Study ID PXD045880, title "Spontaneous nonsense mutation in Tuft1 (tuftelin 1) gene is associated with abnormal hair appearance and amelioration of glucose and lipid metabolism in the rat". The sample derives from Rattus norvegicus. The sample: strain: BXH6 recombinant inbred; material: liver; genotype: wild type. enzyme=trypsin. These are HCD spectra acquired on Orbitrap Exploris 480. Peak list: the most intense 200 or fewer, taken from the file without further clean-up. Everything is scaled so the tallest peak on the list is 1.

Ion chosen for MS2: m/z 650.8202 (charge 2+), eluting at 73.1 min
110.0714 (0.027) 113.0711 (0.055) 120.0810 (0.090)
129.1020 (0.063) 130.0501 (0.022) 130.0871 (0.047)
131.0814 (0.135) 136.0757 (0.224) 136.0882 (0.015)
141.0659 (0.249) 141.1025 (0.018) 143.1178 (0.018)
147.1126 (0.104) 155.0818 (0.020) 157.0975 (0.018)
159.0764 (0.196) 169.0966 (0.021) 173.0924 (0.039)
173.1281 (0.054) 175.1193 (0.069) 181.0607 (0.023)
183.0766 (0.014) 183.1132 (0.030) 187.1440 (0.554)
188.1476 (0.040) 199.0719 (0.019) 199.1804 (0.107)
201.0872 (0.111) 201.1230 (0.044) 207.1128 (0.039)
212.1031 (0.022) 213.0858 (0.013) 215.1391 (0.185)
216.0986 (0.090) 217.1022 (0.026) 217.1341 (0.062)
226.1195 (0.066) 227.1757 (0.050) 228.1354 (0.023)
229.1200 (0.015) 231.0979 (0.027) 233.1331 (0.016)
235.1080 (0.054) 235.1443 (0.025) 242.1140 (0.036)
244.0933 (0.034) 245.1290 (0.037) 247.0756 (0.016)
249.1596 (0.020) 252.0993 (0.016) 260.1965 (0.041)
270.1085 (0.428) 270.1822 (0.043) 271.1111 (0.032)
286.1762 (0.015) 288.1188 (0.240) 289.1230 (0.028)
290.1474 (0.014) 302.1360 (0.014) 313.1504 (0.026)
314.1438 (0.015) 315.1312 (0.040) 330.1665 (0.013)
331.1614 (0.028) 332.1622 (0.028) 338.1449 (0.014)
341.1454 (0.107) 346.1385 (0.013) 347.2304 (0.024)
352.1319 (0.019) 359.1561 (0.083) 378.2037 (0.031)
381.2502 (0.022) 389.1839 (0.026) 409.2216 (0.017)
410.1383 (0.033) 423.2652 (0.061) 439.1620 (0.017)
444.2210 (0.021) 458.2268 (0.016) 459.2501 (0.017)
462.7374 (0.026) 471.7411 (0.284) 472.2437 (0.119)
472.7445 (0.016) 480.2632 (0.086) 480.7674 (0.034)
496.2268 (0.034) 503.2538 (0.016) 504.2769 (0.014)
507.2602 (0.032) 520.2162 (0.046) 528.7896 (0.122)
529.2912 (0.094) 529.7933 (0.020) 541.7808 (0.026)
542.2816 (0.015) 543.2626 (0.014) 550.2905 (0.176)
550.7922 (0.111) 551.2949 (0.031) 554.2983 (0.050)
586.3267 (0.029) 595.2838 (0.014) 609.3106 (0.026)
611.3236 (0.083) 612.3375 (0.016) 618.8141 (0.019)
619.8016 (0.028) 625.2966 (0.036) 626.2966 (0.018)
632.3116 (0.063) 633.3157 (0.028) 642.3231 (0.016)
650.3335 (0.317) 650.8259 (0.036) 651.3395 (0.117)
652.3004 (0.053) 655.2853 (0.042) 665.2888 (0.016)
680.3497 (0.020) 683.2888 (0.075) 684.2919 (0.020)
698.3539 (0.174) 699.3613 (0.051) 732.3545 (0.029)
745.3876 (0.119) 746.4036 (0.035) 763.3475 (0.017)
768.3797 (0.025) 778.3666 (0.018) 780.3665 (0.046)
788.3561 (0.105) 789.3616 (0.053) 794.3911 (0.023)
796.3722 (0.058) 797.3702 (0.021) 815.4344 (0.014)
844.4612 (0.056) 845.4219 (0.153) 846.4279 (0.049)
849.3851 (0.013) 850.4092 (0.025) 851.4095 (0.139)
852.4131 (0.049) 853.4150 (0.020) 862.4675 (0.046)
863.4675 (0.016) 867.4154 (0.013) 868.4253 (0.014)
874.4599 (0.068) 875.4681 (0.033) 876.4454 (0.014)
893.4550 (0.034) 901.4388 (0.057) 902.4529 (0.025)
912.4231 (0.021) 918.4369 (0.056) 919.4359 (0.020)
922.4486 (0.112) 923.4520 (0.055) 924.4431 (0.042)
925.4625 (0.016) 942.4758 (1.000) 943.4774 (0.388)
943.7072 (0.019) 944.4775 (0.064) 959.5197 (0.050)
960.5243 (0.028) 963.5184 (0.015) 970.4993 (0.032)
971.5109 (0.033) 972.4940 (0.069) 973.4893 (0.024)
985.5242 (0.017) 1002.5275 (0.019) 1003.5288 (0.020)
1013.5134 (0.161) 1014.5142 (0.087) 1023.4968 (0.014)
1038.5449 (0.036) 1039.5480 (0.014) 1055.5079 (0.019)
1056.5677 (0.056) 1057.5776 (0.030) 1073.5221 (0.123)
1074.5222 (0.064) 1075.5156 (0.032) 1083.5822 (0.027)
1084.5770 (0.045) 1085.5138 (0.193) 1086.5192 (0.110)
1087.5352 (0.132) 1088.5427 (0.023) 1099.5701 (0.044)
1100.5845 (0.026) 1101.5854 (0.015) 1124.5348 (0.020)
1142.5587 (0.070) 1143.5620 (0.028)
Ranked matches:
#1 GTEAPFSGMYLK - 0.99
PTMs: none; Formula: C59H89N13O18S; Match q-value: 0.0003; Source protein: Methionine-R-sulfoxide reductase B2, mitochondrial (Msrb2, Q4FZX5); Protein positions: 62-73; Order not shown by the fragments: G1-T2, M9-Y10
Fragment annotation:
147.1126	y1
260.1965	y2
554.2983	y4
611.3236	y5
698.3539	y6
845.4219	y7
942.4758	y8
471.7411	y8++
1013.5134	y9
507.2602	y9++
1142.5587	y10
159.0764	b2
288.1188	b3
359.1561	b4
129.1020	y1-H2O
130.0871	y1-NH3
680.3497	y6-H2O
462.7374	y8-H2O++
1124.5348	y10-H2O
141.0659	b2-H2O
270.1085	b3-H2O
341.1454	b4-H2O
131.0814	a2
331.1614	a4
141.1025	int(AP-CO)
169.0966	int(AP)
173.0924	int(EA-CO)
183.0766	int(EA-H2O)
201.0872	int(EA)
207.1128	int(FS-CO)
213.0858	int(TE-H2O)
217.1341	int(PF-CO)
231.0979	int(TE)
235.1080	int(FS)
245.1290	int(PF)
302.1360	int(TEA)
332.1622	int(PFS)
352.1319	int(GMY)
389.1839	int(PFSG)
439.1620	int(SGMY)
683.2888	int(PFSGMY)
120.0810	Imm-F
136.0757	Imm-Y
271.1111	b3-H2O 13C
289.1230	b3 13C
472.2437	y8++ 13C
472.7445	y8++ 13C2
684.2919	int(PFSGMY) 13C
699.3613	y6 13C
846.4279	y7 13C
943.4774	y8 13C
944.4775	y8 13C2
1014.5142	y9 13C
1143.5620	y10 13C